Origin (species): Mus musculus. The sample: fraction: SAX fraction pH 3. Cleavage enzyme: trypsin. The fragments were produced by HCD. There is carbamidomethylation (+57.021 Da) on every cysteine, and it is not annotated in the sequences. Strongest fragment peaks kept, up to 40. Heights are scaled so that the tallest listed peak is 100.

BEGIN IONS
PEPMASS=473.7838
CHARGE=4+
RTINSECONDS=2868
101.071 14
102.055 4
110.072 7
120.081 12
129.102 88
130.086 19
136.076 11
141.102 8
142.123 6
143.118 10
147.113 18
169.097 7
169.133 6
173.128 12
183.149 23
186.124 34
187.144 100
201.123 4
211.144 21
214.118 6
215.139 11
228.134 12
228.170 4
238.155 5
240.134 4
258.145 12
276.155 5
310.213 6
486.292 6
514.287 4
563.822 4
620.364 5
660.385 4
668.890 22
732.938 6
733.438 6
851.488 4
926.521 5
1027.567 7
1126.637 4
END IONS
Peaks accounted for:
147.11 y1
276.16 y2
486.29 y4
926.52 y7
1027.57 y8
514.29 y8++
1126.64 y9
563.82 y9++
620.36 y10++
668.89 y11++
732.94 y12++
215.14 b2
129.10 y1-H2O
130.09 y1-NH3
258.15 y2-H2O
187.14 a2
173.13 internal VT-CO
183.15 internal PL-CO
186.12 internal NV-CO
201.12 internal VT
211.14 internal PL
214.12 internal NV
228.13 internal LN
228.17 internal VK
310.21 internal PLV
102.06 Imm-E
110.07 Imm-H
120.08 Imm-F
733.44 y12++ isotope
Possible peptides:
1. TLNVKPLVTHRFPLEK, 99%
Modifications: none
Molecular formula: C88H146N24O22
Error: +0.9 ppm
Intensity explained: 85%
Backbone bonds with an ion: 10 of 15
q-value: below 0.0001
Source protein: Sorbitol dehydrogenase (Sord, Q64442)
Organism: Mus musculus
Precursor neutral mass: 1891.106 Da
Stretches of unproven order: T1-L2, N3-V4, H10-F12, P13-L14